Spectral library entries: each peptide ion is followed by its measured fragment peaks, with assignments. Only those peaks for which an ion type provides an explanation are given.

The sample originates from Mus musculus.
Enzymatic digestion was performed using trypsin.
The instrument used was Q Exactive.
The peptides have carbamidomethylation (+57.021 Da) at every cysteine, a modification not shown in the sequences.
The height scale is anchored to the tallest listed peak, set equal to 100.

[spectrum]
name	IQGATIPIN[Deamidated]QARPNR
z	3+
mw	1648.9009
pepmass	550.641
	175.12; 36 <y_1+>
	186.09; 6 <int(QG)>
	187.14; 10 <int(TI-CO)>
	212.10; 15 <int(PN)>
	215.14; 7 <int(TI)>
	225.12; 17 <b_2-NH3+>
	230.11; 24 <int(GAT)>
	242.15; 24 <b_2+>
	299.17; 12 <b_3+>
	326.17; 8 <int(PIN[Deamidated])>
	362.70; 10 <y_6-NH3++>
	371.21; 100 <y_6++>
	386.21; 14 <y_3+>
	428.72; 50 <y_7++>
	533.79; 68 <y_9++>
	590.33; 9 <y_10++>
	640.86; 14 <y_11++>
	676.38; 8 <y_12++>
	704.89; 50 <y_13++>
	724.39; 9 <y_6-NH3+>
	741.41; 13 <y_6+>
	760.40; 13 <y_14-NH3++>
	760.90; 13 <y_14-NH3++ isotope>
	839.41; 10 <y_7-NH3+>
	856.44; 8 <y_7+>
	1049.55; 18 <y_9-NH3+>
	1066.57; 10 <y_9+>
Assignment confidence: 0.99